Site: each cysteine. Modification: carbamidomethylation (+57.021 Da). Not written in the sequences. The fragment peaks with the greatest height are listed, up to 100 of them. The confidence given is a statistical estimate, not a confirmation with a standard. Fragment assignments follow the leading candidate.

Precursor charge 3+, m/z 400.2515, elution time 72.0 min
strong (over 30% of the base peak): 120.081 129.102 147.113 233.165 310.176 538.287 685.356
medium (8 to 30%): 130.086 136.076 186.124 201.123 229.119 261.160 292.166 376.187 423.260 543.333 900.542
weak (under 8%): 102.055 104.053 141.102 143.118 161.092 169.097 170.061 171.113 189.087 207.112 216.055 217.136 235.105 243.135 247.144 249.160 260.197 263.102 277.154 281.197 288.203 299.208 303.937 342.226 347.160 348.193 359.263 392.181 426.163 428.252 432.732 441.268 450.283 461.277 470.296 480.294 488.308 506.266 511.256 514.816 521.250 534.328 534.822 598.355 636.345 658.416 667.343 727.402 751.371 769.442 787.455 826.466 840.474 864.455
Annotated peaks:
147.113: y1 +K
260.197: y2 +L
359.263: y3 +V
488.308: y4 +E
658.416: y6 +GL
787.455: y7 +E
900.542: y8 +I
514.816: y9²⁺ +K
543.333: y10²⁺ +G
171.113: b2 +IG
299.208: b3 +K
598.355: b6 +IEG
840.474: b8 +LE
129.102: y1-H2O
130.086: y1-NH3
470.296: y4-H2O
769.442: y7-H2O
534.328: y10-H2O²⁺
534.822: y10-NH3²⁺
281.197: b3-H2O
141.102: b3-H2O²⁺
461.277: b9-H2O²⁺
143.118: a2
102.055: imm E
Best hit: IGKIEGLEVLK (90%)
Modified residues: none | Theoretical neutral mass: 1197.7333 Da | Mass error: -0.5 ppm | Explained intensity: 18% | Bond coverage: 10 of 10 | Protein: Protein phosphatase 1 regulatory subunit 7 (Ppp1r7, Q3UM45) | Protein positions: 89-99 | Species: Mus musculus

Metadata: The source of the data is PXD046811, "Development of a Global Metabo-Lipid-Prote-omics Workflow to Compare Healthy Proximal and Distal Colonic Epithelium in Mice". The sample originates from Mus musculus. Proximal and distal colonic epithelium of healthy wild-type mice were compared using a combined metabolomics, lipidomics and proteomics workflow. Each colon region was sampled from four mice in three biopsies each. The proteomics data are label-free. Sample details: genotype: wild type; health: healthy. The digestion used trypsin. Recorded with HCD fragmentation (instrument: Q Exactive HF-X).